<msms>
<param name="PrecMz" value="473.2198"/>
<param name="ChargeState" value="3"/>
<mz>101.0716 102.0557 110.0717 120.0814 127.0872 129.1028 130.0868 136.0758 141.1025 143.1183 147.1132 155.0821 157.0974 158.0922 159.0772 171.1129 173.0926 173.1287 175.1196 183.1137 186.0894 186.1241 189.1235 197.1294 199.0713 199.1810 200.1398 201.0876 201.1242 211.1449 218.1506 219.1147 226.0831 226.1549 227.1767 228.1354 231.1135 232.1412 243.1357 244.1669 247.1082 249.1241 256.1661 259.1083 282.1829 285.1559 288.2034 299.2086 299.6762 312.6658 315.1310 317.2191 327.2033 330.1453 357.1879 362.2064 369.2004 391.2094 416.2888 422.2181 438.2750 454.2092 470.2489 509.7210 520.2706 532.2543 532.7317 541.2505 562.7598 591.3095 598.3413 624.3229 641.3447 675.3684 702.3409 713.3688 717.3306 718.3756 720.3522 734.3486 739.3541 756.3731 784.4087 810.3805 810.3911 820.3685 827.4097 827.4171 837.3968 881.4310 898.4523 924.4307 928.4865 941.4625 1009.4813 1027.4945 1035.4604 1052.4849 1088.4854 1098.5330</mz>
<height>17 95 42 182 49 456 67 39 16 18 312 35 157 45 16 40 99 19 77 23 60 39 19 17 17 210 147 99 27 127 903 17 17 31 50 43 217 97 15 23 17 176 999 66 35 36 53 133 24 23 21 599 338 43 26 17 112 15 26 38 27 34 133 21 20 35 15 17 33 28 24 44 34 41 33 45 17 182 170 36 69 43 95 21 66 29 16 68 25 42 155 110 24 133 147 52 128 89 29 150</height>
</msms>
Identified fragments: nothing assigned
Peptide call: unassigned

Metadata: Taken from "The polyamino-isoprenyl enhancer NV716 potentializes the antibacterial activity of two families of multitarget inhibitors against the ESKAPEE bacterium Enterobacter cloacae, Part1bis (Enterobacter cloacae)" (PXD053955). Sample organism: Enterobacter cloacae. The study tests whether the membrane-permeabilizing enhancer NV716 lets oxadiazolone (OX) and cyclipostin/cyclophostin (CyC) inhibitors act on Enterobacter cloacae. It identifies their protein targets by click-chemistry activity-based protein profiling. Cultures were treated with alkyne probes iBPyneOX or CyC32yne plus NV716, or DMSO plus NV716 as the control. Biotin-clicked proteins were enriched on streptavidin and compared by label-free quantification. The protease used was trypsin. The mass spectrometer was Q Exactive Plus. Fragment m/z values are singly charged equivalents where a charge could be assigned, and as recorded otherwise.